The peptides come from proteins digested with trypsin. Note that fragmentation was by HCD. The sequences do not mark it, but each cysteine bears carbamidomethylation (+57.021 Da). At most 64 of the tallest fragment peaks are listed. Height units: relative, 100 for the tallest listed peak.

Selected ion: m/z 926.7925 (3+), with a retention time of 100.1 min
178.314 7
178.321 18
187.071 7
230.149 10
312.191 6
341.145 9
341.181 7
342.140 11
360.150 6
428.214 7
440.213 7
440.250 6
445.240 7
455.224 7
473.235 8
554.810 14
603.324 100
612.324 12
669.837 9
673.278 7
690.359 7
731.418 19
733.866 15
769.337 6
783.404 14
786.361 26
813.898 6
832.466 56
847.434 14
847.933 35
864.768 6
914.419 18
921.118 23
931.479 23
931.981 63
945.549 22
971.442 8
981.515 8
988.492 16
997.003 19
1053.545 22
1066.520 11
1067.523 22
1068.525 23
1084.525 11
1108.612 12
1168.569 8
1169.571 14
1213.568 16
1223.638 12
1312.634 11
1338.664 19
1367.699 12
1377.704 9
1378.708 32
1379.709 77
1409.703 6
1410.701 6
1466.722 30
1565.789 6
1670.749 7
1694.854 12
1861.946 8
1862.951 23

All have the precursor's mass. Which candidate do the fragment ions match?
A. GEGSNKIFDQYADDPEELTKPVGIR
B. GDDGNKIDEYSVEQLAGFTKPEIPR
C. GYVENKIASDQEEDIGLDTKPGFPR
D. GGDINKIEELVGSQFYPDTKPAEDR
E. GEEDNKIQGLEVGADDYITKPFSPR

The answer is E.

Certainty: 0.99
Annotation:
603.324  y5+
731.418  y6+
832.466  y7+
945.549  y8+
1108.612  y9+
554.810  y9++
1223.638  y10+
612.324  y10++
1338.664  y11+
669.837  y11++
1409.703  y12+
1466.722  y13+
733.866  y13++
1565.789  y14+
783.404  y14++
997.003  y18++
1053.545  y19++
864.768  y23+++
187.071  b2+
673.278  b6+
786.361  b7+
914.419  b8+
971.442  b9+
1084.525  b10+
1213.568  b11+
1312.634  b12+
1670.749  b16+
988.492  y18-NH3++
769.337  b7-NH3+
1066.520  b10-H2O+
921.118  precursor-NH3+++
230.149  TK internal
428.214  QGLE internal
1410.701  y12+ isotope